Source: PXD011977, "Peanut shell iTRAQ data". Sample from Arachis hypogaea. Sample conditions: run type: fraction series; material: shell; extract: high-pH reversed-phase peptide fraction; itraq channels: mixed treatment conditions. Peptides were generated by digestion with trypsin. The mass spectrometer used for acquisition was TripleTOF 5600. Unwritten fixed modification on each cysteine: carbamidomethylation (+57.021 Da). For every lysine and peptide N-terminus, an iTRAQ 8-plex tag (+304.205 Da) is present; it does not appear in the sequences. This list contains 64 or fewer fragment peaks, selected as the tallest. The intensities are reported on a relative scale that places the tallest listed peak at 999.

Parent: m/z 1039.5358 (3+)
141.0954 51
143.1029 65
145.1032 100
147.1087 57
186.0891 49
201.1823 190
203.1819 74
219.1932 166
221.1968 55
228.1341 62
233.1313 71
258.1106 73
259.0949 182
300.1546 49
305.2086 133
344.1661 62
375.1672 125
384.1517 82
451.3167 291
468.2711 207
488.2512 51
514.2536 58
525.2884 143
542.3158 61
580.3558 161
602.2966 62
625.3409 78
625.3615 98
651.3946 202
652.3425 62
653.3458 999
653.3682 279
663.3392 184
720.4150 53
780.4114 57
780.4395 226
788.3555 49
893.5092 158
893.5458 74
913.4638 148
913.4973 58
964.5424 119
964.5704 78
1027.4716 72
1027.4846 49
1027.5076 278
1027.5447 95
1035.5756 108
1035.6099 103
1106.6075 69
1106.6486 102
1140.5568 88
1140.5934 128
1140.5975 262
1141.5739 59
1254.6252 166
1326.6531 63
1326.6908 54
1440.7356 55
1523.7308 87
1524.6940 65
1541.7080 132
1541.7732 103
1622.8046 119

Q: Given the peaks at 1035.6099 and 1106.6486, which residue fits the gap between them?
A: The residue matching the gap of 71.0387 is alanine (A), residue mass 71.0371.

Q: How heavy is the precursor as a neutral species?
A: A neutral mass of 3115.586 Da follows from (m/z − 1.00728) × 3.

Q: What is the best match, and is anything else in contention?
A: YGQPYNINADTVAGELAAALEAEK (prob. 99%)

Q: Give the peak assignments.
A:
653.3458: b3
451.3167: y1
1027.5076: b6
1140.5975: b7
780.4395: y4
468.2711: b1
651.3946: y3
1254.6252: b8
580.3558: y2
893.5092: y5
913.4638: b5
525.2884: b2
305.2086: whole tag
375.1672: internal PYN
1622.8046: b12-H2O
1035.6099: y7
1541.7732: b11
1106.6486: y8
625.3615: a3
1523.7308: b11-H2O
964.5704: y6
1524.6940: b11-NH3
228.1341: internal NI
488.2512: internal PYNI
300.1546: internal GEL

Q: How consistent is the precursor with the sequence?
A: theoretical_mz=1039.5502; error=-13.8 ppm.

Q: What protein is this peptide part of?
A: acetylglutamate kinase (Ahy_B08g089610, A0A444XYC4), residues 237 to 260 (other genes whose proteins hold it: 1).